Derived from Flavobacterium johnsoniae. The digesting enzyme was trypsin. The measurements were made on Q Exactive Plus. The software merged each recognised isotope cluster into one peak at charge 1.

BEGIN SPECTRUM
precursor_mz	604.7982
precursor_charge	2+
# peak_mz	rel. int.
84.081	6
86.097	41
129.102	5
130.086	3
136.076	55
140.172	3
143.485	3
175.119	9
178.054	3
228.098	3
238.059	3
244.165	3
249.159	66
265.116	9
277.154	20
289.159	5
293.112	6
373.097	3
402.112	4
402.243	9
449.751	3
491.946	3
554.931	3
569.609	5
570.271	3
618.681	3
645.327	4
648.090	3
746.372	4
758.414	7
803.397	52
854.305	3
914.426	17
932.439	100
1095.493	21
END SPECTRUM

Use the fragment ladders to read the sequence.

The 2+ precursor ion, m/z 604.7982, has neutral mass 1207.582 Da.

y series read C-terminus first; origin at water plus a proton (19.018):
y1 175.119: +156.101 = R
y2 289.159: +114.040 = N
y3 402.243: +113.084 = L/I
y5 645.327: +243.084 = a gap that fits D + Q, or E + N, or G + W (order open)
y6 746.372: +101.045 = T
y7 803.397: +57.025 = G
y8 932.439: +129.042 = E
y9 1095.493: +163.054 = Y
The gap from the last y ion to the whole peptide (MH+) is 113.10, which corresponds to L/I

Reading, N- to C-terminus: LYEGT[243.084]LNR (unresolved stretches are given as masses). Each L may be isoleucine.

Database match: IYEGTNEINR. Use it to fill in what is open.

- NE: calculated 243.086, observed 243.084
The whole peptide comes to 1207.583 Da, against 1207.582 measured.

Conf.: 99%
Peak labels: 86.10 (L/I immonium), 136.08 (Y immonium), 175.12 (y1), 249.16 (a2), 265.12 (int YE-CO), 277.15 (b2), 289.16 (y2), 293.11 (int YE), 402.24 (y3), 645.33 (y5), 746.37 (y6), 803.40 (y7), 914.43 (y8-H2O), 932.44 (y8), 1095.49 (y9)